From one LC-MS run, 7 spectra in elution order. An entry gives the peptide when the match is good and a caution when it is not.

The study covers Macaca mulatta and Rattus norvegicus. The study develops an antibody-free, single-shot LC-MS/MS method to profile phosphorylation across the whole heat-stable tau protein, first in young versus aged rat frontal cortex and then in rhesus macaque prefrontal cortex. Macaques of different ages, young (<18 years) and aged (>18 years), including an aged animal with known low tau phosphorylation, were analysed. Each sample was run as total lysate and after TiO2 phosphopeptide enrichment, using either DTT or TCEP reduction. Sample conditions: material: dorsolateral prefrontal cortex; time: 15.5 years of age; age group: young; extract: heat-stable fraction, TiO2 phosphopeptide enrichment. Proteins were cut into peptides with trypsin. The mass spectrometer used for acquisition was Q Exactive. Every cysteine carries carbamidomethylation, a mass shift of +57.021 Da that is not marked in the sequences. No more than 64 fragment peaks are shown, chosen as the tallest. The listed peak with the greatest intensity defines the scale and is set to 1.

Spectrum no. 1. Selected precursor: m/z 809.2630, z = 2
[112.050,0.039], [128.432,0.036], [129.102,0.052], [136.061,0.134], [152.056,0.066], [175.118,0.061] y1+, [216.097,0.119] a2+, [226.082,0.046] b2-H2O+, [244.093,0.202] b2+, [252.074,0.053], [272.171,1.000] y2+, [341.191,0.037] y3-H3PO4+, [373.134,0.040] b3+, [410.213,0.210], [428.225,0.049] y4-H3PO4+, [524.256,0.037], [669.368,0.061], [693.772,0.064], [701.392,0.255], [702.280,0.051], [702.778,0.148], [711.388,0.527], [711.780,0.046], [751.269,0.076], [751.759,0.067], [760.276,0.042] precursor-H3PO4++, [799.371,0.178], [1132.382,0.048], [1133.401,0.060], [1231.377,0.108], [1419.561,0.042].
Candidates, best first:
1) NEEDEGHS[Phospho]NSS[Phospho]PR	very likely, 85%
2) NEEDEGHSNS[Phospho]S[Phospho]PR	long shot, 10%
The peaks do not settle the modification site.
Calculated mass: 1616.5141 Da

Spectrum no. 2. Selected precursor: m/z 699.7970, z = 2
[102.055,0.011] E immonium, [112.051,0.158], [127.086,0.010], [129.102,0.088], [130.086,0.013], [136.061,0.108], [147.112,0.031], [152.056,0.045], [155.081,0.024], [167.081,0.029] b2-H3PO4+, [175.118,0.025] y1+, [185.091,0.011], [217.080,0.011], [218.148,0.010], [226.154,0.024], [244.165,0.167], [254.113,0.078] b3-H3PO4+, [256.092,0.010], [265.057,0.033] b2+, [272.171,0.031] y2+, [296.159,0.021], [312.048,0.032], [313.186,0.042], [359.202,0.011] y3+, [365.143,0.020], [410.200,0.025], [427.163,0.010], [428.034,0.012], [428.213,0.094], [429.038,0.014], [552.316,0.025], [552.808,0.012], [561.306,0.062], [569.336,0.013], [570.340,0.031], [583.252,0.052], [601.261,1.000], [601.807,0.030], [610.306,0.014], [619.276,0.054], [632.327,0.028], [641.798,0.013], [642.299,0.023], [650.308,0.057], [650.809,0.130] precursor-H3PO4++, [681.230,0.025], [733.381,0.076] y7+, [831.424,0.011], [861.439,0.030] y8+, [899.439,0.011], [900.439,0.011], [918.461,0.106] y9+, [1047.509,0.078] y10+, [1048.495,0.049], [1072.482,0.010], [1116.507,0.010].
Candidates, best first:
1) S[Phospho]PSEGQTATTSPR	very likely, 85%
2) SPS[Phospho]EGQTATTSPR	long shot, 10%
The peaks do not settle the modification site.
Calculated mass: 1397.5824 Da

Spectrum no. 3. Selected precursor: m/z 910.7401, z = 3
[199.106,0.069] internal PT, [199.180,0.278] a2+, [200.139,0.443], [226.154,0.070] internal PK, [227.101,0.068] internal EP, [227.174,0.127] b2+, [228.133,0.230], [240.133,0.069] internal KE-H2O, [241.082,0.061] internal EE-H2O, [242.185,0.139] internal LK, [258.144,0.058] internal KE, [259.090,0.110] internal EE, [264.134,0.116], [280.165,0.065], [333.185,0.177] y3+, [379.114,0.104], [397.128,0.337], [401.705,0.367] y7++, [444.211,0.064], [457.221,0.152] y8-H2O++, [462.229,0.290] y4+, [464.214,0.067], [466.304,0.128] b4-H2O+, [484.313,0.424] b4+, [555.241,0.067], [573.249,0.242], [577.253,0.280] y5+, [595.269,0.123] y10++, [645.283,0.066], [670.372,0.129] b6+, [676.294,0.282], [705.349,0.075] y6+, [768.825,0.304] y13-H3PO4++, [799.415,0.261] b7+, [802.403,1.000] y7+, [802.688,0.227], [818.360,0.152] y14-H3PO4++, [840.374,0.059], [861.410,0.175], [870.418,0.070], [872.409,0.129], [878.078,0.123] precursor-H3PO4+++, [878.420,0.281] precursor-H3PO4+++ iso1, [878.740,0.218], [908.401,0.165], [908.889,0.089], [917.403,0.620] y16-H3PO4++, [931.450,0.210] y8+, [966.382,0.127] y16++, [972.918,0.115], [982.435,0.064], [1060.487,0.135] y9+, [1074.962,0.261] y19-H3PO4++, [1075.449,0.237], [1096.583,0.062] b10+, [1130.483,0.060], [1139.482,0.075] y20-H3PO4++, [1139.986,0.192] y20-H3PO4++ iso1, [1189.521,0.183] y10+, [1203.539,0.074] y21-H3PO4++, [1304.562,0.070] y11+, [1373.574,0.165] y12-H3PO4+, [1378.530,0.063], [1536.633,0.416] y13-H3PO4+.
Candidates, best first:
1) LLKEGEEPTVYS[Phospho]DEEEPKDESAR	near certain, 99%
Calculated mass: 2729.1957 Da

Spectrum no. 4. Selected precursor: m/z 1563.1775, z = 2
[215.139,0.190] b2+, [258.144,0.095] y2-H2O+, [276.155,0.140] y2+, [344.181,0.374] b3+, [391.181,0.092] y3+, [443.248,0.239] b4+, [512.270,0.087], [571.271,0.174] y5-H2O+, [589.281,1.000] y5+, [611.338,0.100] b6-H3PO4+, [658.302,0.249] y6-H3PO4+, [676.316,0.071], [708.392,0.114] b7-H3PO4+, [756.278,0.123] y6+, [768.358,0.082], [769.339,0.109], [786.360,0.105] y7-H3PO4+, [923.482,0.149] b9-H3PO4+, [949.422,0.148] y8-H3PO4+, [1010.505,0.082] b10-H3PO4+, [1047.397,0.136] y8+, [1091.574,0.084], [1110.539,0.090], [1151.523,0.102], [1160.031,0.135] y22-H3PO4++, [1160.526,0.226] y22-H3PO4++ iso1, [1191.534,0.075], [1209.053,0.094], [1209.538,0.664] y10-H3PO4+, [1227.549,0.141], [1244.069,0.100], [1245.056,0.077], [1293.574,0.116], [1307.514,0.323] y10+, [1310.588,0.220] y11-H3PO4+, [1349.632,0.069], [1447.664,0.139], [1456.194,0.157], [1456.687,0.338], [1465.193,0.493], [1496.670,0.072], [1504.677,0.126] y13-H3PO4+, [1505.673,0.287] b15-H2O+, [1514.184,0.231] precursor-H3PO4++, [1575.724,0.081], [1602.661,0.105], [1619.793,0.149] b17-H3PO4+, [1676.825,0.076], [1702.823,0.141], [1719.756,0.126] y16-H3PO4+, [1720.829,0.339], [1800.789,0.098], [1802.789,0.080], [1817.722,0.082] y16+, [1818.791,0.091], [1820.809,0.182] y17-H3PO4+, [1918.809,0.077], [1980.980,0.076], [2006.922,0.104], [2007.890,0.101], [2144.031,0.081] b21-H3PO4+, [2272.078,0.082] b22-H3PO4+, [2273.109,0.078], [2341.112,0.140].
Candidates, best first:
1) TLEVVS[Phospho]PSQSVTGSAGHTPYYQS[Phospho]PTDEK	very likely, 90%
2) TLEVVSPS[Phospho]QSVTGSAGHTPYYQS[Phospho]PTDEK	long shot, 5%
The peaks do not settle the modification site.
Calculated mass: 3124.3315 Da

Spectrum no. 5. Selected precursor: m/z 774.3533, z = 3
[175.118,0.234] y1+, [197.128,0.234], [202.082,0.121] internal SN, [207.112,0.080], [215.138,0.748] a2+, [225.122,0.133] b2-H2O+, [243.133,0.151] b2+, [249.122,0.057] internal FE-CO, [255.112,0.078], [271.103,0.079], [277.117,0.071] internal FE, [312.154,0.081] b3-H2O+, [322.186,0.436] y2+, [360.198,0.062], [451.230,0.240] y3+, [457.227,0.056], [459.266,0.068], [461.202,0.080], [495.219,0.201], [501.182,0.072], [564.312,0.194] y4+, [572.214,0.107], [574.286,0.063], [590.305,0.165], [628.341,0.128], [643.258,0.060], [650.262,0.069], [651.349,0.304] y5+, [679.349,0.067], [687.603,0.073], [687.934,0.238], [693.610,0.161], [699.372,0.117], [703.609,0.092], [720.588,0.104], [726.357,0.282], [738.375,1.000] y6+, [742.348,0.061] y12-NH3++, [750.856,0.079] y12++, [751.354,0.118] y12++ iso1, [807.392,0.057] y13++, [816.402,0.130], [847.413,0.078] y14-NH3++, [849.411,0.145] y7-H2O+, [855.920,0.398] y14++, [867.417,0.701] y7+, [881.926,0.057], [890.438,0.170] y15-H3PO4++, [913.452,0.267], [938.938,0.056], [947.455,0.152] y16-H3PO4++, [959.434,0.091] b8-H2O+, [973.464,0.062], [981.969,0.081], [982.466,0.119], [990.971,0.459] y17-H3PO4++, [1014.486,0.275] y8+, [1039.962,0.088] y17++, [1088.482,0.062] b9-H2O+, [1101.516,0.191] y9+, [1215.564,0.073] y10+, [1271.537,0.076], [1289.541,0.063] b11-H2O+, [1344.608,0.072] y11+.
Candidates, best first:
1) ELSNS[Phospho]PLRENSFESSLEFR	near certain, 99%
Calculated mass: 2320.0373 Da

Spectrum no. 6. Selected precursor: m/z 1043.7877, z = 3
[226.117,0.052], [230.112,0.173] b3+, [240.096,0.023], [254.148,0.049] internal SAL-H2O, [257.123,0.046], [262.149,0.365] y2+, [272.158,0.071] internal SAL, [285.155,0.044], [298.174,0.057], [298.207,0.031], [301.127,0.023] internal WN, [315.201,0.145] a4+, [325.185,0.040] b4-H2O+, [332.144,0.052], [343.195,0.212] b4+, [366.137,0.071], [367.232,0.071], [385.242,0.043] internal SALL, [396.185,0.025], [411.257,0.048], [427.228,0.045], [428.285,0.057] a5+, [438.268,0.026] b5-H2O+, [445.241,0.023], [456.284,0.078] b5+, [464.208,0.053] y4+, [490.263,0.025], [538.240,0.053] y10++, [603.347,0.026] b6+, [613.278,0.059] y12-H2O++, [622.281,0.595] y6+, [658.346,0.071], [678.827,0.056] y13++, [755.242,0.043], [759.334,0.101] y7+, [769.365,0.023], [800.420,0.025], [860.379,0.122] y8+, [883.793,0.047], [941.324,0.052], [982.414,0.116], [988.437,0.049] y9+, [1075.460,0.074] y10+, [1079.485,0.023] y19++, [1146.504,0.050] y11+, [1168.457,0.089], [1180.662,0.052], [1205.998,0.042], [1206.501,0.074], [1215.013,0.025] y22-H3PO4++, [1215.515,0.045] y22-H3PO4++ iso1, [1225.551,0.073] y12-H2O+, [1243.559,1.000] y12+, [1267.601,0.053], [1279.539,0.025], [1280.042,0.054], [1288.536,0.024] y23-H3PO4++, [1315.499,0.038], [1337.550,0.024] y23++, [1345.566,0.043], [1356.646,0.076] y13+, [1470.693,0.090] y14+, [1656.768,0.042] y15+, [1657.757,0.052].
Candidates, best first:
1) ASALLFS[Phospho]SDEEDQWNIPASQTHSASDSR	toss-up, 55%
2) ASALLFSS[Phospho]DEEDQWNIPASQTHSASDSR	toss-up, 40%
The peaks do not settle the modification site.

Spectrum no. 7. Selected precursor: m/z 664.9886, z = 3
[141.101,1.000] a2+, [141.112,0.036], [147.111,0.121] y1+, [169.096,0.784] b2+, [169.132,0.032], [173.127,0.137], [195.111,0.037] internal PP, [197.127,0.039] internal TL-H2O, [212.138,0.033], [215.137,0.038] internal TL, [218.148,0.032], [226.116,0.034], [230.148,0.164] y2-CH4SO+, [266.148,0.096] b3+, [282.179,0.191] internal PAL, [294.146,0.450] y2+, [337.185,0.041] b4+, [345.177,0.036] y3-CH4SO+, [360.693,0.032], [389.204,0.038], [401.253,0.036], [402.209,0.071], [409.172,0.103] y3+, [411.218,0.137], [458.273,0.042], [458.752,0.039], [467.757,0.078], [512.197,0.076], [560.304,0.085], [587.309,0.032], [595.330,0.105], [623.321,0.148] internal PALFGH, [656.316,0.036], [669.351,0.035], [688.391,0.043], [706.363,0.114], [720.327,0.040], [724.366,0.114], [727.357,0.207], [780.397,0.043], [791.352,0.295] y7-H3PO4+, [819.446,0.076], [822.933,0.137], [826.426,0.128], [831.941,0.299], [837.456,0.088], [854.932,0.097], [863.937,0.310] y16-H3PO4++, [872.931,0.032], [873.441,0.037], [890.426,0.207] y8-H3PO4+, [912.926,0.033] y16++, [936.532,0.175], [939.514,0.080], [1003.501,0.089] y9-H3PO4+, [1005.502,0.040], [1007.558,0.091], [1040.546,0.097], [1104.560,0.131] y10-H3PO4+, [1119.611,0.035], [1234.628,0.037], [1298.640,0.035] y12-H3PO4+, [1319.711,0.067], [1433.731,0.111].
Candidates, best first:
1) APPALFGHTLVAS[Phospho]LEDM[Oxidation]K	near certain, 99%
Calculated mass: 1991.9428 Da